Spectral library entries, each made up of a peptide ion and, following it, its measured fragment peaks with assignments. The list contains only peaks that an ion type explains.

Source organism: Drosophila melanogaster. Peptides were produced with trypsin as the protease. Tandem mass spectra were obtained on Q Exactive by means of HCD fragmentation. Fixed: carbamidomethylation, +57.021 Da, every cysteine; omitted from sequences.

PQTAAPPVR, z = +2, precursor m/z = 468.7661
mz: 101.071, int: 232 immonium Q; mz: 112.087, int: 105 immonium R-NH3; mz: 158.092, int: 121 y1-NH3; mz: 175.119, int: 589 y1; mz: 198.124, int: 297 a2; mz: 226.119, int: 592 b2; mz: 234.650, int: 105 y4^2; mz: 240.133, int: 155 internal AAP; mz: 294.181, int: 100 internal PPV; mz: 327.166, int: 121 b3;
mz: 354.216, int: 90 y3-NH3; mz: 371.238, int: 137 y3; mz: 451.267, int: 607 y4-NH3; mz: 539.329, int: 347 y5; mz: 610.366, int: 428 y6; mz: 711.416, int: 1000 y7; mz: 822.449, int: 230 y8-NH3; mz: 839.478, int: 242 y8
Confidence: very high

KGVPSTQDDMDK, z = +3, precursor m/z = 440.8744
mz: 101.071, int: 124 immonium Q; mz: 104.053, int: 171 immonium M; mz: 129.102, int: 1000 y1-H2O; mz: 130.086, int: 362 y1-NH3; mz: 147.112, int: 657 y1; mz: 169.097, int: 55 b2-NH3; mz: 183.112, int: 90 b4-NH3^2; mz: 186.123, int: 60 b2; mz: 244.128, int: 50 y2-H2O; mz: 257.197, int: 62 a3;
mz: 262.139, int: 281 y2; mz: 267.180, int: 98 b3-H2O; mz: 268.164, int: 115 b3-NH3; mz: 285.191, int: 299 b3; mz: 359.121, int: 48 internal QDD; mz: 362.102, int: 41 internal DDM; mz: 382.247, int: 53 b4; mz: 393.181, int: 172 y3; mz: 451.263, int: 133 b5-H2O; mz: 469.275, int: 113 b5;
mz: 508.207, int: 89 y4; mz: 623.233, int: 125 y5; mz: 734.268, int: 96 y6-NH3
Confidence: very high

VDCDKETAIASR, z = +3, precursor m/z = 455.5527
mz: 102.055, int: 237 immonium E; mz: 112.087, int: 148 immonium R-NH3; mz: 133.043, int: 212 immonium C(cam); mz: 158.092, int: 418 y1-NH3; mz: 175.119, int: 1000 y1; mz: 187.107, int: 196 a2; mz: 245.125, int: 153 y2-NH3; mz: 262.150, int: 126 y2; mz: 316.160, int: 136 y3-NH3; mz: 333.187, int: 505 y3;
mz: 446.272, int: 311 y4; mz: 517.310, int: 222 y5; mz: 618.357, int: 392 y6; mz: 747.402, int: 383 y7; mz: 875.491, int: 107 y8
Confidence: very high

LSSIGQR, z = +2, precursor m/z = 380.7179
mz: 101.071, int: 61 immonium Q; mz: 112.087, int: 58 immonium R-NH3; mz: 158.092, int: 194 y1-NH3; mz: 173.128, int: 767 a2; mz: 175.119, int: 528 y1; mz: 183.112, int: 200 b2-H2O; mz: 186.087, int: 278 internal GQ; mz: 201.123, int: 178 b2; mz: 270.143, int: 150 b3-H2O; mz: 286.149, int: 135 y2-NH3;
mz: 303.175, int: 69 y2; mz: 343.171, int: 256 y3-NH3; mz: 360.198, int: 763 y3; mz: 456.256, int: 76 y4-NH3; mz: 473.279, int: 254 y4; mz: 543.290, int: 75 y5-NH3; mz: 560.313, int: 739 y5; mz: 629.335, int: 111 y6-H2O; mz: 647.345, int: 1000 y6
Confidence: very high

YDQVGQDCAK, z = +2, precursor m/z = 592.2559
mz: 101.071, int: 319 immonium Q; mz: 129.102, int: 220 y1-H2O; mz: 130.086, int: 86 y1-NH3; mz: 136.076, int: 1000 immonium Y; mz: 147.113, int: 173 y1; mz: 200.139, int: 71 y2-H2O; mz: 218.149, int: 79 y2; mz: 251.102, int: 99 a2; mz: 261.088, int: 46 b2-H2O; mz: 279.095, int: 112 b2;
mz: 301.114, int: 60 internal GQD; mz: 378.182, int: 215 y3; mz: 407.157, int: 72 b3; mz: 493.210, int: 131 y4; mz: 678.287, int: 255 y6; mz: 777.353, int: 92 y7; mz: 888.375, int: 65 y8-NH3
Confidence: very high

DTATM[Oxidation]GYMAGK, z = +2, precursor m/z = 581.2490
mz: 104.053, int: 96 immonium M; mz: 129.066, int: 85 internal AG; mz: 129.102, int: 311 y1-H2O; mz: 130.087, int: 150 y1-NH3; mz: 136.076, int: 130 immonium Y; mz: 145.097, int: 141 internal TA-CO; mz: 147.113, int: 238 y1; mz: 155.081, int: 173 internal TA-H2O; mz: 173.092, int: 139 internal TA; mz: 186.124, int: 89 y2-H2O;
mz: 189.087, int: 547 a2; mz: 193.097, int: 68 internal GY-CO; mz: 199.071, int: 1000 b2-H2O; mz: 204.134, int: 362 y2; mz: 217.082, int: 290 b2; mz: 221.091, int: 72 internal GY; mz: 270.109, int: 292 b3-H2O; mz: 275.171, int: 414 y3; mz: 352.135, int: 90 internal GYM; mz: 368.128, int: 131 internal M[Oxidation]GY;
mz: 371.155, int: 96 b4-H2O; mz: 406.213, int: 136 y4; mz: 626.298, int: 146 y6; mz: 709.336, int: 182 y7-CH4SO; mz: 773.327, int: 105 y7; mz: 810.383, int: 122 y8-CH4SO
Confidence: high
Other contenders: DTATMGYM[Oxidation]AGK [very low]